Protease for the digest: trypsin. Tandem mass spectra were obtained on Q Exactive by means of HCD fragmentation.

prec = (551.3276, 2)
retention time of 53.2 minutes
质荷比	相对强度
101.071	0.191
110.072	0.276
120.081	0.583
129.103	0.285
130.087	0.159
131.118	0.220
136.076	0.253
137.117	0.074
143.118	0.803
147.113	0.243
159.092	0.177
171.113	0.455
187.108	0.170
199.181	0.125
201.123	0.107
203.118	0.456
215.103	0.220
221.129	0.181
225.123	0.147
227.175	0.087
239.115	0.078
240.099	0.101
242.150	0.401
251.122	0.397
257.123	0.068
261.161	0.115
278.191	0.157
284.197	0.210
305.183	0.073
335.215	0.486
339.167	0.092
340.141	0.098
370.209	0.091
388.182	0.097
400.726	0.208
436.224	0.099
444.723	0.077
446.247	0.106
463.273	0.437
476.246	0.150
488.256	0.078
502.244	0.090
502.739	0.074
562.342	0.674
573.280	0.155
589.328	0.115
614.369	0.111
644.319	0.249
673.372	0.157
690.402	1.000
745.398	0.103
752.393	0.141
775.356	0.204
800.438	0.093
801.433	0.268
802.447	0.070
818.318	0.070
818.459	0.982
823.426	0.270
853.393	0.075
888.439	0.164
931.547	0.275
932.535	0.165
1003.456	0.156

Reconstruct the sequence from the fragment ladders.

The precursor is at m/z 551.3276, its charge is 2+, and its neutral mass is 1100.641 Da.

y series (read from the C-terminus; start 19.018, water plus a proton):
y 278.191: +259.173 = a stretch that the mass alone does not identify
y 335.215: +57.024 = G
y 463.273: +128.058 = Q
y 562.342: +99.069 = V
y 690.402: +128.060 = Q
y 818.459: +128.057 = Q
y 931.547: +113.088 = L/I
Last y -> MH+ (whole peptide): 170.10 = possibly A + V, or G + L/I (order not shown)

Start at 1.007 (a proton) and follow the b series from the N-terminus:
b2 171.113: +170.106 = possibly A + V, or G + L/I (order not shown)
b3 284.197: +113.084 = L/I

From these steps alone: {170.106}LQQVQG{259.173}. Mass does not tell L from I, so L stands for either.

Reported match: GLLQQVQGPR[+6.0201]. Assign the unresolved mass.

Gap 170.106 -> GL (170.106)
Gap 259.173 -> PR[+6.0201] (259.174)
Total: 1100.640 Da calculated, 1100.641 Da from the precursor.

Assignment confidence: confident
Matched peaks:
y6 690.402
y7 818.459
a2 143.118
y5 562.342
y3 335.215
b2 171.113
y4 463.273
internal LQ 242.150
y8 931.547
y7-NH3 801.433
b3 284.197
imm Q 101.071
y6-NH3 673.372
y2 278.191
internal LL-CO 199.181
y2-NH3 261.161
y4-NH3 446.247
internal LQQ 370.209
internal LL 227.175
internal QQ 257.123